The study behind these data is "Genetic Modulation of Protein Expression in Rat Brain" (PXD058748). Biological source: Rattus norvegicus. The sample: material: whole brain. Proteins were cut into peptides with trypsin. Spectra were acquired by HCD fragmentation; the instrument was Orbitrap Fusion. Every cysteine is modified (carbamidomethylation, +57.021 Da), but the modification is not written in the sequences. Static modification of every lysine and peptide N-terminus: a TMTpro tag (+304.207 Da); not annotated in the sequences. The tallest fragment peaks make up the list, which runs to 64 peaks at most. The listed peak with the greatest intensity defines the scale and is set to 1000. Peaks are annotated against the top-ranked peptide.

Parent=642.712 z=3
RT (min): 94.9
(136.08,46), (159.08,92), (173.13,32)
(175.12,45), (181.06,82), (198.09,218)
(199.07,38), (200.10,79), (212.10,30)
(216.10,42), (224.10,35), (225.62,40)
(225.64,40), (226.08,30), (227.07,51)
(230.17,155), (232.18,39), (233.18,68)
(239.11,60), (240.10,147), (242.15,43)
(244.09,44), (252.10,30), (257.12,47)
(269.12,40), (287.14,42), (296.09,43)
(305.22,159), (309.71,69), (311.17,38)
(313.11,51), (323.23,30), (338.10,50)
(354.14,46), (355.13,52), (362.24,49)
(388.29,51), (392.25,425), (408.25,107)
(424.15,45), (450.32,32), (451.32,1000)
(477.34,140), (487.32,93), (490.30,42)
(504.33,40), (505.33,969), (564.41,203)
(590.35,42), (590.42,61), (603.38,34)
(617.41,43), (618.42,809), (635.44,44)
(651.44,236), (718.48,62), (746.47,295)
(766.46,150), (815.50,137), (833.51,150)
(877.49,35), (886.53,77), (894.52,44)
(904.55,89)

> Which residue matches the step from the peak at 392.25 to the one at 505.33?
That is a gap of 113.08, so it matches leucine or isoleucine (L/I) (residue mass 113.08).

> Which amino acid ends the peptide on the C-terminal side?
Lysine [K].

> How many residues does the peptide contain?
12 residues in total.

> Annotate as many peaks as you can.
- internal SA, 159.08
- internal QS-H2O, 198.09
- internal AQ, 200.10
- internal QS, 216.10
- internal IQ, 242.15
- internal QD, 244.09
- internal QQ, 257.12
- internal QSA-H2O, 269.12
- internal QSA, 287.14
- whole tag, 305.22
- b1, 392.25
- y1, 451.32
- a2, 477.34
- b2-H2O, 487.32
- b2, 505.33
- y2, 564.41
- a3, 590.42
- b3, 618.42
- y3, 651.44
- a4, 718.48
- b4, 746.47
- y4, 766.46
- b5-H2O, 815.50
- b5, 833.51
- y5-NH3, 877.49
- b6-H2O, 886.53
- y5, 894.52
- b6, 904.55

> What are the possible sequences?
SIIQSAQQDSIK - 0.99

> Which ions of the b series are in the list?
b1, b2, b3, b4, b5 and b6.

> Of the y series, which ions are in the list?
y1, y2, y3, y4 and y5.

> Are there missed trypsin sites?
Count: 0.